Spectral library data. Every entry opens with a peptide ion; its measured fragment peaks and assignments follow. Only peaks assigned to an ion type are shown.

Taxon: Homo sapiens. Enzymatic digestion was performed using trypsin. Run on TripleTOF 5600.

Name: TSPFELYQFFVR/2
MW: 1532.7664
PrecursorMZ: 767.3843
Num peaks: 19
120.081 13 imm. F
161.088 15 a2
175.117 37 y1
274.188 11 y2
332.156 13 int(SPF)
421.254 23 y3
461.201 10 int(SPFE)
487.251 31 int(PFEL)
568.316 43 y4
650.310 15 int(PFELY)
673.341 36 y10++
696.390 56 y5
859.451 23 y6
972.519 100 y7
1083.575 8 y8-H2O
1084.556 13 y8-NH3
1101.566 82 y8
1248.627 66 y9
1345.709 59 y10
Assignment confidence: 99%